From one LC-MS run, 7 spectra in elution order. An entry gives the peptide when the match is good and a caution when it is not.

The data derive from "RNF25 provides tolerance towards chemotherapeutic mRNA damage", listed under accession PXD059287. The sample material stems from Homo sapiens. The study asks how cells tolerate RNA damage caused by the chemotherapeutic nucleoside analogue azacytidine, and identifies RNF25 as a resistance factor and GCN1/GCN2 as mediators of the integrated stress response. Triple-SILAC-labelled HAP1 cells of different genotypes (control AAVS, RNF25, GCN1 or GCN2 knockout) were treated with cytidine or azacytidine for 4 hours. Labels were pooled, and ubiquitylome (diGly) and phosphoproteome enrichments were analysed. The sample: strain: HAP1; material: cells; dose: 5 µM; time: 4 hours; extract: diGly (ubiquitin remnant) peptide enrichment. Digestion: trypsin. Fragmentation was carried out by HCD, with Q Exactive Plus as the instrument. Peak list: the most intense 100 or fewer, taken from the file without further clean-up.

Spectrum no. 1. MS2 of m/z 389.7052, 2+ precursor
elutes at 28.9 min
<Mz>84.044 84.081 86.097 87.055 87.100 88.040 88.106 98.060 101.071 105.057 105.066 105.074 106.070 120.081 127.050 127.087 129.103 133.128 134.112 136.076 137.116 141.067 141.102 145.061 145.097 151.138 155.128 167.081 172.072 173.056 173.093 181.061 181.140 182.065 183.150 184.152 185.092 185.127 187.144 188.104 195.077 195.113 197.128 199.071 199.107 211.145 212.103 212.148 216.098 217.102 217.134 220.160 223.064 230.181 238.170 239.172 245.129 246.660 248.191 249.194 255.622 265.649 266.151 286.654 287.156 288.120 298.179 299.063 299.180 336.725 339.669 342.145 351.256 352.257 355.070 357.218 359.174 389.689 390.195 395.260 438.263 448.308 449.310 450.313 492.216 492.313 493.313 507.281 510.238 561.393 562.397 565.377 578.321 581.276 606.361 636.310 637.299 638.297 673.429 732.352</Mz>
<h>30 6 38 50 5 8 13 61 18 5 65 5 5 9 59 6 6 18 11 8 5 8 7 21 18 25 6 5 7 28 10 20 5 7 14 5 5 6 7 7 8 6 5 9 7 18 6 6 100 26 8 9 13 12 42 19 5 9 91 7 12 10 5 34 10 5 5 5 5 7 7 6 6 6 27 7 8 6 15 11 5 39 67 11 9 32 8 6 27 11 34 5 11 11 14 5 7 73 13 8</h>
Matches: {"GDNPFPK[Label:2H(4)]": 0.99}
Annotation: 87.055 imm N | 88.040 imm D | 120.081 imm F | 133.128 y1-H2O | 134.112 y1-NH3 | 145.061 a2 | 151.138 y1 | 173.056 b2 | 230.181 y2-H2O | 246.660 y4(2+) | 248.191 y2 | 249.194 y2 M+1 | 395.260 y3 | 492.313 y4 | 493.313 y4 M+1 | 606.361 y5

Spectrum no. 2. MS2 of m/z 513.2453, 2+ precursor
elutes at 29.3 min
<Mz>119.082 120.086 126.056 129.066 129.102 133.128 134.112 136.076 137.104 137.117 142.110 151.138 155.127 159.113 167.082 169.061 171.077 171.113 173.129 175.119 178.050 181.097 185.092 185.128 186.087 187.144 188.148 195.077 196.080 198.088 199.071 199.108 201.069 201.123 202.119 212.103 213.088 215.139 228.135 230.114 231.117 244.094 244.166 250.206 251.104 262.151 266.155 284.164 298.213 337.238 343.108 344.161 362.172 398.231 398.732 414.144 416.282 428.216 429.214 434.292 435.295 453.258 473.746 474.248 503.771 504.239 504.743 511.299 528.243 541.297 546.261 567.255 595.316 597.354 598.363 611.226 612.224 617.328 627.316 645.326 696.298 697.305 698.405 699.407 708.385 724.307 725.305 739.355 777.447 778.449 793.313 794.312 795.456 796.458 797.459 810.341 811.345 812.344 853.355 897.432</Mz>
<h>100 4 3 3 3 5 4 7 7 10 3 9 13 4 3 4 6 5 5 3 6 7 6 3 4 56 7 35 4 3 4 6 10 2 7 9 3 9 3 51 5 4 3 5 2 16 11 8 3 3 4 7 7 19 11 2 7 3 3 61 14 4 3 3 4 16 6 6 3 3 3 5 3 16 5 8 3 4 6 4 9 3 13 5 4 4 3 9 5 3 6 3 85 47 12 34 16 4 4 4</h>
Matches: {"QSAC[+125.0477]NLEK[+8.0142]": 0.90}
Annotation: 137.117 y1-H2O | 155.127 y1 | 198.088 b2-H2O | 199.071 b2-NH3 | 504.239 prec-H2O(2+) | 504.743 prec-H2O(2+) M+1 | 511.299 y4 | 611.226 b5-H2O | 612.224 b5-H2O M+1 | 724.307 b6-H2O | 725.305 b6-H2O M+1 | 739.355 y5 | 853.355 b7-H2O | 897.432 y7

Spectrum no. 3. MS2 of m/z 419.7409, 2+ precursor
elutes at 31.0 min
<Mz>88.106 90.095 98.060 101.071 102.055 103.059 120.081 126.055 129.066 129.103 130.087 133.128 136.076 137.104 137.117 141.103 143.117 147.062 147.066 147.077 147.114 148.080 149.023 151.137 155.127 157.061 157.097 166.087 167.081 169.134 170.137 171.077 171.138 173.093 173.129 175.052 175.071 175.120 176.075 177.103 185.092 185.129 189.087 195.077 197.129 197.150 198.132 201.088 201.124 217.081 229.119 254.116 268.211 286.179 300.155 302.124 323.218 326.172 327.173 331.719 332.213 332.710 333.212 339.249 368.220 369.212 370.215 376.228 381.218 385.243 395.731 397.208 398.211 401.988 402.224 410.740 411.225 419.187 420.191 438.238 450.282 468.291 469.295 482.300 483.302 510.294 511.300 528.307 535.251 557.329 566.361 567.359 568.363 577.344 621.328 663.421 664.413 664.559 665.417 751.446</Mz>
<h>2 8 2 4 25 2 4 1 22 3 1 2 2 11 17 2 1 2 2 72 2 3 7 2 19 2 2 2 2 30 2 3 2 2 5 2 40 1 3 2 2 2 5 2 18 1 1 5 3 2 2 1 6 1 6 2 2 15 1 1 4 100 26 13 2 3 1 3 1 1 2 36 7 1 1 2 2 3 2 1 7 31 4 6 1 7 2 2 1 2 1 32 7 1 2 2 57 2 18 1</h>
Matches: {"SSPVEALK[Label:13C(6)15N(2)]": 0.99}
Annotation: 102.055 imm E | 103.059 imm E M+1 | 137.117 y1-H2O | 147.077 a2 | 148.080 a2 M+1 | 155.127 y1 | 157.061 b2-H2O | 157.097 SP-CO internal | 167.081 SP-H2O internal | 169.134 PV-CO internal | 170.137 PV-CO internal M+1 | 173.093 EA-CO internal | 175.071 b2 | 176.075 b2 M+1 | 185.092 SP internal | 185.129 AL internal | 197.129 PV internal | 198.132 PV internal M+1 | 201.088 EA internal | 201.124 VE-CO internal | 229.119 VE internal | 254.116 b3-H2O | 268.211 y2 | 300.155 VEA internal | 326.172 PVE internal | 327.173 PVE internal M+1 | 332.710 y6(2+) | 333.212 y6(2+) M+1 | 339.249 y3 | 376.228 y7(2+) | 397.208 PVEA internal | 398.211 PVEA internal M+1 | 410.740 prec-H2O(2+) | 411.225 prec-NH3(2+) | 450.282 y4-H2O | 468.291 y4 | 469.295 y4 M+1 | 510.294 PVEAL internal | 511.300 PVEAL internal M+1 | 567.359 y5 | 568.363 y5 M+1 | 664.413 y6 | 665.417 y6 M+1 | 751.446 y7

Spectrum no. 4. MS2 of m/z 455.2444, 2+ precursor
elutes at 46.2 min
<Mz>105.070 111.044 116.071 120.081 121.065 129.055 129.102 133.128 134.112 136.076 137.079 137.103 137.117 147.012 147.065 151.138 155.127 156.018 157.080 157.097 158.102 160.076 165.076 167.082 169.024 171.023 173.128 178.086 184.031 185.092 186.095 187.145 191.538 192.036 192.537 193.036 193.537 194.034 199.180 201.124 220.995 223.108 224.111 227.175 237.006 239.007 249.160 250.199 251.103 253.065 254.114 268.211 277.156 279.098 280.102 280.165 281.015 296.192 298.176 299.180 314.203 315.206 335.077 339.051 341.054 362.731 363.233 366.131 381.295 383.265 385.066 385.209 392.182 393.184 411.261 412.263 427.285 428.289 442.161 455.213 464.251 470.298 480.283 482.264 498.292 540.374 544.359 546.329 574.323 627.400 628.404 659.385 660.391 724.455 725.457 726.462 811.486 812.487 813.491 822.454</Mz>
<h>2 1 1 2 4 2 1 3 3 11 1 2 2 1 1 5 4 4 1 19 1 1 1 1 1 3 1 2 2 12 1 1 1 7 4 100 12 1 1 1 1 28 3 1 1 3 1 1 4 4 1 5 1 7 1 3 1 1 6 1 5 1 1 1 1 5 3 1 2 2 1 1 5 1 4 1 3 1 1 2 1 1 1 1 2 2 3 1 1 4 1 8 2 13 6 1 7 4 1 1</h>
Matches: {"SYDYLLK[Label:13C(6)15N(2)]": 0.90}
Annotation: 136.076 imm Y | 137.079 imm Y M+1 | 137.117 y1-H2O | 155.127 y1 | 223.108 a2 | 224.111 a2 M+1 | 250.199 y2-H2O | 251.103 b2 | 268.211 y2 | 366.131 b3 | 381.295 y3 | 544.359 y4 | 659.385 y5 | 660.391 y5 M+1 | 822.454 y6

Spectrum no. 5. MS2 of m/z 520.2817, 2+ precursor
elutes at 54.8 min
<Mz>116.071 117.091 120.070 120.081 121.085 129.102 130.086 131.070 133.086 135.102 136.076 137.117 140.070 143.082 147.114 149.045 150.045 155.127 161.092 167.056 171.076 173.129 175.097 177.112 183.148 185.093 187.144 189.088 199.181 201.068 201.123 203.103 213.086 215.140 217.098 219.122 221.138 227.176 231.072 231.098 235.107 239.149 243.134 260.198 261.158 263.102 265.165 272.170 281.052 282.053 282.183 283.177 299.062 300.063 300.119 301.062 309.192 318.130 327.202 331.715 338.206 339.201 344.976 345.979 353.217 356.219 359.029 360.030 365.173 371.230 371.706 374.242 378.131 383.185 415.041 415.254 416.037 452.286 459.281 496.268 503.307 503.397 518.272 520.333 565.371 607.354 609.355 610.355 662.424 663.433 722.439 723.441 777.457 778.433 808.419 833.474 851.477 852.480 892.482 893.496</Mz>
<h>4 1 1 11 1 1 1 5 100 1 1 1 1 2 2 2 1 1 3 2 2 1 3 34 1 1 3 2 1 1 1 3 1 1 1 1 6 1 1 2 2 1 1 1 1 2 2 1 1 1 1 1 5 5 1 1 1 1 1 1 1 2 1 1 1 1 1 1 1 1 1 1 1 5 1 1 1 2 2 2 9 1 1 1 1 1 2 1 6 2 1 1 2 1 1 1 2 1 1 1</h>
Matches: {"FDDPLLGPR[Label:13C(6)15N(4)]": 0.80, "something else": 0.20}
Annotation: 120.081 imm F | 121.085 imm F M+1 | 235.107 a2 | 263.102 b2 | 282.183 y2 | 331.715 y6(2+) | 339.201 y3 | 378.131 b3 | 452.286 y4 | 565.371 y5 | 662.424 y6 | 777.457 y7 | 892.482 y8

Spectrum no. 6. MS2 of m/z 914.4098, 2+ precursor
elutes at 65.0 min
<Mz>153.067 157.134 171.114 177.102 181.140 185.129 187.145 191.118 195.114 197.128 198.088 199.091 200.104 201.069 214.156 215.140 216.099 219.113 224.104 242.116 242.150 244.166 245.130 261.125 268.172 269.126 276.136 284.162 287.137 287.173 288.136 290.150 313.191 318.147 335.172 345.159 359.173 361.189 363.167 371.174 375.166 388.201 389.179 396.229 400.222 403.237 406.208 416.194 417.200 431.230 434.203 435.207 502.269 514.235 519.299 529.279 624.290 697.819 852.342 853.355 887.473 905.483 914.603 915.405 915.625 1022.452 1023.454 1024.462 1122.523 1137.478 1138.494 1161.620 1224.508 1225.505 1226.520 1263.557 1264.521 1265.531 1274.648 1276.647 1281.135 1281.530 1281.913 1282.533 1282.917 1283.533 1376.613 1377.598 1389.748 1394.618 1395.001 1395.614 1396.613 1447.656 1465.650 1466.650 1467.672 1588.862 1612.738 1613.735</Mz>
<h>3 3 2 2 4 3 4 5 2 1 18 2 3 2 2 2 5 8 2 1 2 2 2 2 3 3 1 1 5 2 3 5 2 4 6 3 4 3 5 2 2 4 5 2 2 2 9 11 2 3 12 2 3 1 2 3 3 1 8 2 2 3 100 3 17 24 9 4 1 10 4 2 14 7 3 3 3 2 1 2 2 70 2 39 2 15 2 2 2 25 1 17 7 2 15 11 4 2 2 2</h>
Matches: {"GSAFAIGSDGLC[+125.0477]C[+125.0477]QSR[+6.0201]": 0.90}
Annotation: 157.134 AI-CO internal | 171.114 IG internal | 181.140 y1 | 185.129 AI internal | 191.118 AF-CO internal | 198.088 b3-H2O | 199.091 b3-H2O M+1 | 216.099 b3 | 219.113 AF internal | 242.150 AIG internal | 268.172 y2 | 290.150 AFA internal | 335.172 a4 | 345.159 b4-H2O | 363.167 b4 | 396.229 y3 | 403.237 AFAI internal | 406.208 a5 | 416.194 b5-H2O | 417.200 b5-H2O M+1 | 434.203 b5 | 435.207 b5 M+1 | 529.279 b6-H2O | 624.290 y4 | 697.819 y11(2+) | 852.342 y5 | 1022.452 y7 | 1023.454 y7 M+1 | 1024.462 y7 M+2 | 1137.478 y8 | 1224.508 y9 | 1225.505 y9 M+1 | 1281.530 y10 | 1282.533 y10 M+1 | 1283.533 y10 M+2 | 1376.613 y11-H2O | 1377.598 y11-NH3 | 1394.618 y11 | 1395.614 y11 M+1 | 1396.613 y11 M+2 | 1447.656 y12-H2O | 1465.650 y12 | 1466.650 y12 M+1 | 1612.738 y13 | 1613.735 y13 M+1

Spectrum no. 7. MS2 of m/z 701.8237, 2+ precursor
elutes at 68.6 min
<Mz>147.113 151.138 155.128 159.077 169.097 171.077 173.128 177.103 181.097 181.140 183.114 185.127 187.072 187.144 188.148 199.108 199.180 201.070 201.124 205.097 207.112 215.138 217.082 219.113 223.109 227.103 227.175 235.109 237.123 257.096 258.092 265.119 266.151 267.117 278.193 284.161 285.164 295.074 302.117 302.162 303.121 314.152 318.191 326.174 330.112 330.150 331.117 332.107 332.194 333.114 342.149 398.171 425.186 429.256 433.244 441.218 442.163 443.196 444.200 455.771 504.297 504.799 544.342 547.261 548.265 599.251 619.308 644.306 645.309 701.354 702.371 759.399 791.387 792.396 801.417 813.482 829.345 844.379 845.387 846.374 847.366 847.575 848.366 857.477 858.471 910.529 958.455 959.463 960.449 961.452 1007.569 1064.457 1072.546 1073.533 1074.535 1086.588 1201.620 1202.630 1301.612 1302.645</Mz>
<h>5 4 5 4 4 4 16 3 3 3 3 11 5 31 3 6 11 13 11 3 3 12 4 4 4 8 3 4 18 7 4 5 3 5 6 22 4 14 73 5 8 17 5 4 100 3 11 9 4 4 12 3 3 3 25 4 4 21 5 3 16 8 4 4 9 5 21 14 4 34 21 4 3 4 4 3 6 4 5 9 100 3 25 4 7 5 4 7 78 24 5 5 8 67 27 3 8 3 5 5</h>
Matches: {"TC[+125.0477]LIC[+125.0477]ADTFR[+10.0083]": 0.90}
Annotation: 159.077 AD-CO internal | 185.127 y1 | 187.072 AD internal | 199.180 LI-CO internal | 217.082 DT internal | 227.175 LI internal | 302.117 a2 | 303.121 a2 M+1 | 314.152 C[+125.0477]L-CO internal | 330.112 b2 | 331.117 b2 M+1 | 332.194 y2 | 342.149 C[+125.0477]L internal | 425.186 b3-H2O | 433.244 y3 | 443.196 b3 | 444.200 b3 M+1 | 619.308 y5 | 847.366 y6 | 848.366 y6 M+1 | 960.449 y7 | 961.452 y7 M+1 | 1073.533 y8 | 1074.535 y8 M+1